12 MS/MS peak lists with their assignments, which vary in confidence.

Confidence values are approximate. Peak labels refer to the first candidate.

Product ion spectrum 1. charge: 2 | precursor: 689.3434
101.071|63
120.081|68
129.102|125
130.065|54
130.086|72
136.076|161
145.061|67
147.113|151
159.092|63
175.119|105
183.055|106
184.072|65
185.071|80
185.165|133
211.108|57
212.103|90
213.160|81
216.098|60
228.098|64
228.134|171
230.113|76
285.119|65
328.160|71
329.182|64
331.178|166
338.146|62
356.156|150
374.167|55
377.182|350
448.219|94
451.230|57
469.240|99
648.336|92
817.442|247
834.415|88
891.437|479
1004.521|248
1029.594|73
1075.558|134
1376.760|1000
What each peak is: none
First choice: unidentified
Precursor neutral mass: 1376.672 Da

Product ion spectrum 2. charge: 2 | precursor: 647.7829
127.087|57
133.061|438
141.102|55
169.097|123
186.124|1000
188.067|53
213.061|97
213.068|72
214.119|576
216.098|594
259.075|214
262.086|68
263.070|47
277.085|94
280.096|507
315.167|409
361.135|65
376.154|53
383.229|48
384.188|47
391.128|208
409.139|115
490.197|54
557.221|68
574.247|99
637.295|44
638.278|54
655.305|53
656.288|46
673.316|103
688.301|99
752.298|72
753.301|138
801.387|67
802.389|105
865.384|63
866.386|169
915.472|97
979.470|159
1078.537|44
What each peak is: none
First choice: not identified
Precursor neutral mass: 1293.551 Da

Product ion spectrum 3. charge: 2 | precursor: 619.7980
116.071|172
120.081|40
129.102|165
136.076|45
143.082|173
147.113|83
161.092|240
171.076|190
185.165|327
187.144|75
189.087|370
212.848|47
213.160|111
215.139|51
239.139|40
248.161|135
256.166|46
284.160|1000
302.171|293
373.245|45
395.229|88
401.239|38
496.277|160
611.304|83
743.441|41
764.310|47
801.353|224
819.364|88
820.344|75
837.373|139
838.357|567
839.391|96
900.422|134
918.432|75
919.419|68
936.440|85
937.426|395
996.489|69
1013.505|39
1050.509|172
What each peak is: none
First choice: none found
Precursor neutral mass: 1237.581 Da

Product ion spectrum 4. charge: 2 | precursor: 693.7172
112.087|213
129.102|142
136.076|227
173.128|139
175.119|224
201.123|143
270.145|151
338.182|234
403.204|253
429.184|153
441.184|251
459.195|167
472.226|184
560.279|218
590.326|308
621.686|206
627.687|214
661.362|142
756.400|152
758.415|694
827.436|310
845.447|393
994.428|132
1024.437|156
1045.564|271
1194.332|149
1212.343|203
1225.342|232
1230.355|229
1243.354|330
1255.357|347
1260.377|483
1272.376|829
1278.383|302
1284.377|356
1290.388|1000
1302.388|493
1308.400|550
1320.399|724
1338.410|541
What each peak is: none
First choice: none found
Precursor neutral mass: 1385.420 Da

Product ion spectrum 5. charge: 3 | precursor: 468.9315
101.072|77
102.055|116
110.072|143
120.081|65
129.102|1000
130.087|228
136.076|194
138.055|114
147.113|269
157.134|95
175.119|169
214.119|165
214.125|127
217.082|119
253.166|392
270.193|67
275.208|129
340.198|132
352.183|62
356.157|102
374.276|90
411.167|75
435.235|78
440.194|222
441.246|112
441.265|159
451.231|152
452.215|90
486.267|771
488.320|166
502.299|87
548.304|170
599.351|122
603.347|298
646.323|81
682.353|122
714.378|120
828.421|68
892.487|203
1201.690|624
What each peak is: none
First choice: unassigned
Precursor neutral mass: 1403.773 Da

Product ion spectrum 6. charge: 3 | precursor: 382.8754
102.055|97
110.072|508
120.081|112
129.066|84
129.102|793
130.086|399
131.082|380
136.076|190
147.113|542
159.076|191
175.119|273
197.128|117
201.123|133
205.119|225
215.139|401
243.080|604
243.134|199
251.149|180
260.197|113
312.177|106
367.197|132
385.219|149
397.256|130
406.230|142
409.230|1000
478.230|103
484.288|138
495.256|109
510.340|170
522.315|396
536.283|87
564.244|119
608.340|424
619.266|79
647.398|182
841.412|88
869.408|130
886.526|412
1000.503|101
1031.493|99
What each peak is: none
First choice: no confident match
Precursor neutral mass: 1145.604 Da

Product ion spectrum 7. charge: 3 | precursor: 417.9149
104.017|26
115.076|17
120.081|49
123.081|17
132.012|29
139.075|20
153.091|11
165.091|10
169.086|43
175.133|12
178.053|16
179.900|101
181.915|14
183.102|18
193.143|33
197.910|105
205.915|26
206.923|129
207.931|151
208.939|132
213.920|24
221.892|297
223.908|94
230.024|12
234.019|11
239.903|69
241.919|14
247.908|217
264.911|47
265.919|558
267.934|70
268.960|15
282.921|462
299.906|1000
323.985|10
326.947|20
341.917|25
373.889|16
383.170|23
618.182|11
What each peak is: none
First choice: not identified
Precursor neutral mass: 1250.723 Da

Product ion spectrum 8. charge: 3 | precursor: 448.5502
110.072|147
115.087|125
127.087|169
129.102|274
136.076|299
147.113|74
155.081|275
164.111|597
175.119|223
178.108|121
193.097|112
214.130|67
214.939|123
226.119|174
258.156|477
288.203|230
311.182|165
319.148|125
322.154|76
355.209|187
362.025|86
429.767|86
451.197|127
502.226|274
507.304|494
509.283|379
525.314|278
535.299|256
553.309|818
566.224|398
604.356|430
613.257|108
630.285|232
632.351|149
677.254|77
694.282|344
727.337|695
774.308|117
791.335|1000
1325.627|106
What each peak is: 175.119 -> y1 +R, 322.154 -> y2 +M[Oxidation], 451.197 -> y3 +E, 566.224 -> y4 +D, 694.282 -> y5 +Q, 791.335 -> y6 +P, 258.156 -> b2 +RT, 355.209 -> b3 +P, 178.108 -> b3++, 553.309 -> b5 +PT, 502.226 -> y4-CH4SO, 630.285 -> y5-CH4SO, 677.254 -> y5-NH3, 727.337 -> y6-CH4SO, 774.308 -> y6-NH3, 535.299 -> b5-H2O, 632.351 -> b6-H2O, 525.314 -> a5, 226.119 -> int. PQ
First choice: RTPPTPQDEM[Oxidation]R (high, 99%)
Modified residues: oxidation on M10; Precursor error: -0.9 ppm; Precursor neutral mass: 1342.629 Da

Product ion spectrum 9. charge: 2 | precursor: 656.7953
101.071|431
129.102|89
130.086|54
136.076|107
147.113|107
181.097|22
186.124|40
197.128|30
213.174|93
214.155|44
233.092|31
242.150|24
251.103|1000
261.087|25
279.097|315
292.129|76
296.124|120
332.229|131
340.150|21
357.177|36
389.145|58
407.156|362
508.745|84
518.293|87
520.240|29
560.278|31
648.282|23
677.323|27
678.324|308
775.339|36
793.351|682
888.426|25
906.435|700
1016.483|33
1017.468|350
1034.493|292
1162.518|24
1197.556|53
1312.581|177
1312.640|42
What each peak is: 147.113 -> y1 +K, 332.229 -> y3 +GK, 518.293 -> y5 +GE, 678.324 -> y6 +C[Carbamidomethyl], 793.351 -> y7 +D, 906.435 -> y8 +I, 1034.493 -> y9 +Q, 1197.556 -> y10 +Y, 279.097 -> b2 +DY, 407.156 -> b3 +Q, 520.240 -> b4 +I, 129.102 -> y1-H2O, 130.086 -> y1-NH3, 775.339 -> y7-H2O, 888.426 -> y8-H2O, 1016.483 -> y9-H2O, 1017.468 -> y9-NH3, 508.745 -> y9-H2O++, 261.087 -> b2-H2O, 389.145 -> b3-H2O, 251.103 -> a2, 648.282 -> p-NH3++, 1312.581 -> p, 186.124 -> int. GK, 214.155 -> int. QI-CO, 242.150 -> int. QI, 292.129 -> int. YQ, 357.177 -> int. QID, 101.071 -> imm. Q, 136.076 -> imm. Y
First choice: DYQIDC[Carbamidomethyl]GEGKK (high, 99%)
Modified residues: carbamidomethylation on C6; Precursor error: -0.4 ppm; Precursor neutral mass: 1311.576 Da

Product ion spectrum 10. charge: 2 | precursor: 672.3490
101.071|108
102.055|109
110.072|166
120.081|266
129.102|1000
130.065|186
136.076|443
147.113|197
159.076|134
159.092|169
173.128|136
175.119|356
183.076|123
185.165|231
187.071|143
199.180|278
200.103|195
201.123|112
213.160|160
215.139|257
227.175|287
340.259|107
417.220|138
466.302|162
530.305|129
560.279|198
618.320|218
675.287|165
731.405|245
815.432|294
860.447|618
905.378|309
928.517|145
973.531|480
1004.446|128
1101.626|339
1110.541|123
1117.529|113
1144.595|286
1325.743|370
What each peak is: 175.119 -> y1 +R, 417.220 -> y4 +GQG, 530.305 -> y5 +L, 815.432 -> y8 +DAV, 928.517 -> y9 +I, 1144.595 -> y11 +SE, 200.103 -> b2 +AQ, 183.076 -> b2-NH3, 101.071 -> imm. Q, 102.055 -> imm. E
First choice: AQSEIDAVLGQGR (fairly high, 90%)
Modified residues: none; Precursor error: -0.5 ppm; Precursor neutral mass: 1342.683 Da

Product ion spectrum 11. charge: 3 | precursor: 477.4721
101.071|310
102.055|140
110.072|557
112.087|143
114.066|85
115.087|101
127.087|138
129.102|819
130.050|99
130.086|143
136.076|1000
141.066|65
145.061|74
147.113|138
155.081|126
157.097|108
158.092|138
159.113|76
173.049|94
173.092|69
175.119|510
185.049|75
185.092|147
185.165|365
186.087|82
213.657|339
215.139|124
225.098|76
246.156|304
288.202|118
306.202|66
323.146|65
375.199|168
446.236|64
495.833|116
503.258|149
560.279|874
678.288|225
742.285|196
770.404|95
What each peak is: none
First choice: no peptide assigned
Precursor neutral mass: 1429.394 Da

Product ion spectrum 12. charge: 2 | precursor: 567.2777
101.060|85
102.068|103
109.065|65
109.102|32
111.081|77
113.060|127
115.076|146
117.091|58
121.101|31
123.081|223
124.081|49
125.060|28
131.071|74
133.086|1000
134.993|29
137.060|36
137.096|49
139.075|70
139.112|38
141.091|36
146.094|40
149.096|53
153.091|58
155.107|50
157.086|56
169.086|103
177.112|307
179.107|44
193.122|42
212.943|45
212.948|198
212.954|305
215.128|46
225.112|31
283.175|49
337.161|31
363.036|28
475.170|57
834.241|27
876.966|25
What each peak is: none
First choice: no reliable match
Precursor neutral mass: 1132.541 Da

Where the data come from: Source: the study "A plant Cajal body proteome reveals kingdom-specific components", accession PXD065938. Taxonomy: Nicotiana benthamiana. Formaldehyde-fixed leaves; FANS then FAPS of CoilinA-GFP particles, ultracentrifugation; or TurboID biotin labelling with streptavidin enrichment. SDS-PAGE in-gel digestion, C18 StageTips; nanoLC-MS/MS on Exploris 480 (top20 HCD) or Q Exactive HF (top7). Proteins were subjected to digestion with trypsin. Fragment peaks have been charge-reduced to 1+ wherever their charge could be determined.